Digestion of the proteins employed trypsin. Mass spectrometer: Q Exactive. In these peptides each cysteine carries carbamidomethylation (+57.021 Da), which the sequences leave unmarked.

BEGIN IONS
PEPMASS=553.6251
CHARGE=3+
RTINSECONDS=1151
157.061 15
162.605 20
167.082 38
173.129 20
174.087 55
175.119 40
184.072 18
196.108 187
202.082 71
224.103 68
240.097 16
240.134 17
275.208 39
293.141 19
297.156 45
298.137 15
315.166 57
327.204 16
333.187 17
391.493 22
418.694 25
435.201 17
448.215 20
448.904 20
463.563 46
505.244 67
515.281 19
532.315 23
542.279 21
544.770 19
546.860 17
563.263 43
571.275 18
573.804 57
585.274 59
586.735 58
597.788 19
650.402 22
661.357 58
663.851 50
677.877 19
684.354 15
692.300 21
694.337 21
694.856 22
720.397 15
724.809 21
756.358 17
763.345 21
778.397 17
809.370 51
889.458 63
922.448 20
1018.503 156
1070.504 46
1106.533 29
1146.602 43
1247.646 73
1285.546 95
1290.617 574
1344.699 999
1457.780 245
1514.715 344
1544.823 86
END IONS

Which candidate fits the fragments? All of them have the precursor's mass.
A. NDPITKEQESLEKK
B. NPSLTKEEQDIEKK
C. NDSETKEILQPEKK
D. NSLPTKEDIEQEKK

D.

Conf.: secure, 99%
Annotated peaks: a2 at 174.09; b2-H2O at 184.07; b2 at 202.08; y2 at 275.21; b3-H2O at 297.16; b3-NH3 at 298.14; b3 at 315.17; internal PTK at 327.20; y11 3+ at 448.90; y4-NH3 at 515.28; y4 at 532.32; internal PTKED at 571.28; y9 2+ at 573.80; y5 at 661.36; y11-H2O 2+ at 663.85; internal PTKEDI at 684.35; y12-H2O 2+ at 720.40; y7 at 889.46; y8 at 1018.50; y9 at 1146.60; y10 at 1247.65; y11 at 1344.70; y12 at 1457.78; y13 at 1544.82